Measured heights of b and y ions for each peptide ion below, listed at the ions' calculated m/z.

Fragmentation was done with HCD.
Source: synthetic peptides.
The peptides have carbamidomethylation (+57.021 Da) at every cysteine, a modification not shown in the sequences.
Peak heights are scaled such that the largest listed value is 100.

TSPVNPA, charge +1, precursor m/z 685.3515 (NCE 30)
187.11 16 y2
189.09 16 b2
301.15 47 y3
385.21 15 b4
497.27 100 y5
499.25 76 b5
596.30 11 b6

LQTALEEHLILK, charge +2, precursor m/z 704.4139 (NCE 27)
147.11 21 y1
242.15 65 b2
260.20 31 y2
343.20 19 b3
373.28 9 y3
414.23 6 b4
486.36 6 y4
518.28 3 b9^2+
527.32 3 b5
533.32 3 y9^2+
583.84 33 y10^2+
623.42 10 y5
647.87 16 y11^2+
656.36 2 b6
752.47 15 y6
881.51 29 y7
922.46 7 b8
994.59 29 y8
1065.63 30 y9
1148.63 19 b10
1166.68 100 y10
1261.72 9 b11

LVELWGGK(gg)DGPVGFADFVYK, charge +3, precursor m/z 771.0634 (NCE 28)
147.11 9 y1
213.16 87 b2
310.18 34 y2
342.20 100 b3
409.24 11 y3
445.23 2 y7^2+
455.29 32 b4
556.31 20 y4
571.80 14 y10^2+
585.30 1 b10^2+
600.31 6 y11^2+
641.37 17 b5
671.34 16 y5
683.36 2 b12^2+
698.39 7 b6
742.38 28 y6
755.41 1 b7
778.89 13 y13^2+
785.41 4 b14^2+
807.40 19 y14^2+
835.91 72 y15^2+
889.45 18 y7
928.95 79 y16^2+
946.47 93 y8
985.49 24 y17^2+
997.55 3 b8
1001.51 2 b18^2+
1045.54 9 y9
1050.02 38 y18^2+
1099.55 5 y19^2+
1112.57 4 b9
1142.59 15 y10
1169.59 4 b10
1199.61 26 y11
1314.64 19 y12
1556.77 1 y13
1613.80 2 y14
1670.82 3 y15

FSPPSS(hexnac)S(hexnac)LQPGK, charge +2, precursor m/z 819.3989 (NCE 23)
235.11 3 b2
301.19 10 y3
702.35 100 y10^2+
1306.64 2 y9
1403.69 2 y10